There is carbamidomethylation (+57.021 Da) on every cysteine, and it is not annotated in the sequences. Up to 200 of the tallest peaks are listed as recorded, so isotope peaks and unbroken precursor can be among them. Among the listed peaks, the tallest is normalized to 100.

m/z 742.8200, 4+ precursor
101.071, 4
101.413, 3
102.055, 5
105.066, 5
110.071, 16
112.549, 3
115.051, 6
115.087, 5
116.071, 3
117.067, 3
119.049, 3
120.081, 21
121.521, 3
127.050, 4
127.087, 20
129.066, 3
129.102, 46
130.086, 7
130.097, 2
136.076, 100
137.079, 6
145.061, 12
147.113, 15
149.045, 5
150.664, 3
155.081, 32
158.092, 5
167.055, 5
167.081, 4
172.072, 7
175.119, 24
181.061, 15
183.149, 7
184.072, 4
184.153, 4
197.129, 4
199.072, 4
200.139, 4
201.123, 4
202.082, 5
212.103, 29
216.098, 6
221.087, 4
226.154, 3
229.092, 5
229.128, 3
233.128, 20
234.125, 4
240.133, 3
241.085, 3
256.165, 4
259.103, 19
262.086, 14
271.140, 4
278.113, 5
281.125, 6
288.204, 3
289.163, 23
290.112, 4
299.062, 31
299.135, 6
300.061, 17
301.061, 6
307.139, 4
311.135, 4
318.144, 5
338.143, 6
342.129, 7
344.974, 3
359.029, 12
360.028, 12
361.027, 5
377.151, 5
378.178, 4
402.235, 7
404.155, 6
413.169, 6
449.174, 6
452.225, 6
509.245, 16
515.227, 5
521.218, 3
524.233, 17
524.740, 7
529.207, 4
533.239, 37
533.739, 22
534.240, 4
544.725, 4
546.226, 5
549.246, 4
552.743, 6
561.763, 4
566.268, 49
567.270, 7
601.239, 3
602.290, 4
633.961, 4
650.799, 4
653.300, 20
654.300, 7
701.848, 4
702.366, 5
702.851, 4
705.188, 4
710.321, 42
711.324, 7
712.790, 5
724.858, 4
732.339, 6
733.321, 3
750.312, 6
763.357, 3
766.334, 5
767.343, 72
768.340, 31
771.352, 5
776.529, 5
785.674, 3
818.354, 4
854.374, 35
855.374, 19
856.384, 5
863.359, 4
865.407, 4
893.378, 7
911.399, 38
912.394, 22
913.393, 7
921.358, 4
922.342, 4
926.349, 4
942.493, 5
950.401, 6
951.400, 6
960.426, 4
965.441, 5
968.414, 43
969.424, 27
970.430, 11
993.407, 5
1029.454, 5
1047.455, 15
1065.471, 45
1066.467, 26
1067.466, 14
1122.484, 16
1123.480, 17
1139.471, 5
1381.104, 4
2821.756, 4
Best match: SGNFGGSRNM(+15.99)GGPYGGGNYGPGGSGGSGGYGGR
Match probability: 0.90
PTMs: oxidation on M10
Molecular formula: C121H174N42O45S
Error: +5.7 ppm
Matched intensity: 65%
Bonds covered: 15 of 32
Source protein: Heterogeneous nuclear ribonucleoproteins A2/B1 (HNRNPA2B1, P22626)
Protein positions: 318-350
Fragment assignments:
m/z 175.119: y1
m/z 289.163: y3
m/z 452.225: y4
m/z 509.245: y5
m/z 566.268: y6
m/z 653.300: y7
m/z 710.321: y8
m/z 767.343: y9
m/z 854.374: y10
m/z 911.399: y11
m/z 968.414: y12
m/z 1065.471: y13
m/z 533.239: y13^2
m/z 1122.484: y14
m/z 145.061: b2
m/z 259.103: b3
m/z 158.092: y1-NH3
m/z 549.246: y6-NH3
m/z 318.144: y7-H2O^2
m/z 750.312: y9-NH3
m/z 893.378: y11-H2O
m/z 950.401: y12-H2O
m/z 1047.455: y13-H2O
m/z 524.233: y13-H2O^2
m/z 552.743: y14-H2O^2
m/z 127.050: b2-H2O
m/z 960.426: b10-CH4SO
m/z 117.067: a2
m/z 115.051: int(GG)
m/z 127.087: int(GP-CO)
m/z 155.081: int(GP)
m/z 172.072: int(GN)
m/z 184.072: int(GGS-H2O)
m/z 202.082: int(GGS)
m/z 212.103: int(GGP)
m/z 229.092: int(GGN)
m/z 262.086: int(NM(+15.99))
m/z 278.113: int(NY)
m/z 299.135: int(PGGS)
m/z 120.081: immonium F
m/z 136.076: immonium Y
m/z 137.079: immonium Y isotope
m/z 524.740: y13-H2O^2 isotope
m/z 533.739: y13^2 isotope
m/z 534.240: y13^2 2nd isotope
m/z 567.270: y6 isotope
m/z 654.300: y7 isotope
m/z 711.324: y8 isotope
m/z 768.340: y9 isotope
m/z 855.374: y10 isotope
m/z 856.384: y10 2nd isotope
m/z 951.400: y12-H2O isotope
m/z 969.424: y12 isotope
m/z 970.430: y12 2nd isotope
m/z 1066.467: y13 isotope
m/z 1067.466: y13 2nd isotope
m/z 1123.480: y14 isotope

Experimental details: Source organism: Homo sapiens. Sample conditions: material: primary fibroblasts; treatment: untreated control; extract: nuclear protein fraction; method: LC-MS/MS Q Exactive, data-dependent, label-free. Protein digestion was performed with trypsin. For these spectra the fragmentation method was HCD.